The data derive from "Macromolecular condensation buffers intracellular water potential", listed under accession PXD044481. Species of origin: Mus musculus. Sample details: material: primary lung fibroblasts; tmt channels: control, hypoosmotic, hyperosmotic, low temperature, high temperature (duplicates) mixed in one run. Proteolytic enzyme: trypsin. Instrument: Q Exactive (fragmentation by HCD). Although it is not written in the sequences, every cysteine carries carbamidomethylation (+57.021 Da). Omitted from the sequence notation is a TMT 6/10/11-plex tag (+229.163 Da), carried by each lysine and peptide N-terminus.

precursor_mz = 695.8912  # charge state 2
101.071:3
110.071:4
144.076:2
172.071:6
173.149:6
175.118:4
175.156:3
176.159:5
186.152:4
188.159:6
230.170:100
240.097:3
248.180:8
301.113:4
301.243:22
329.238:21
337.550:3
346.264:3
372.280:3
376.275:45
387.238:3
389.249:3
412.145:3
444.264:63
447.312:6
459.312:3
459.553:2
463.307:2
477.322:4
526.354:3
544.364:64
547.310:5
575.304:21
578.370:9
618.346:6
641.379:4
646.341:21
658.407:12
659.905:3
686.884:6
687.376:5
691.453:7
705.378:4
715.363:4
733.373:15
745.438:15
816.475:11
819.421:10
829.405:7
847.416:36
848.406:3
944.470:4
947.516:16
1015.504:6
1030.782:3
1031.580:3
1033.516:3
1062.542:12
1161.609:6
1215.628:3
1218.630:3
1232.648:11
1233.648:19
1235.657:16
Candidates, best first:
1) VDMASNPAK	99%
Elemental formula: C54[13C]8H105N13[15N]2O18S | Mass error: -1.0 ppm | Explained intensity: 76% | Bonds covered: 8 of 8 | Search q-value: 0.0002 | Species: Mus musculus | Observed mass: 1389.768 Da | Residues the ladder does not order: none
Annotated peaks:
101.071:3 "?"
110.071:4 "?"
144.076:2 "?"
172.071:6 "?"
173.149:6 "?"
175.118:4 "?"
175.156:3 "?"
176.159:5 "?"
186.152:4 "?"
188.159:6 "?"
230.170:100 "tag ion"
240.097:3 "?"
248.180:8 "?"
301.113:4 "?"
301.243:22 "a(1)"
329.238:21 "b(1)"
337.550:3 "?"
346.264:3 "?"
372.280:3 "?"
376.275:45 "y(1)"
387.238:3 "?"
389.249:3 "?"
412.145:3 "?"
444.264:63 "b(2)"
447.312:6 "y(2)"
459.312:3 "?"
459.553:2 "?"
463.307:2 "?"
477.322:4 "?"
526.354:3 "y(3)-H2O"
544.364:64 "y(3)"
547.310:5 "a(3)"
575.304:21 "b(3)"
578.370:9 "?"
618.346:6 "a(4)"
641.379:4 "y(4)-NH3"
646.341:21 "b(4)"
658.407:12 "y(4)"
659.905:3 "?"
686.884:6 "precursor-H2O^2+"
687.376:5 "precursor-NH3^2+"
691.453:7 "?"
705.378:4 "a(5)"
715.363:4 "b(5)-H2O"
733.373:15 "b(5)"
745.438:15 "y(5)"
816.475:11 "y(6)"
819.421:10 "a(6)"
829.405:7 "b(6)-H2O"
847.416:36 "b(6)"
848.406:3 "?"
944.470:4 "b(7)"
947.516:16 "y(7)"
1015.504:6 "b(8)"
1030.782:3 "?"
1031.580:3 "?"
1033.516:3 "?"
1062.542:12 "y(8)"
1161.609:6 "?"
1215.628:3 "?"
1218.630:3 "?"
1232.648:11 "?"
1233.648:19 "?"
1235.657:16 "?"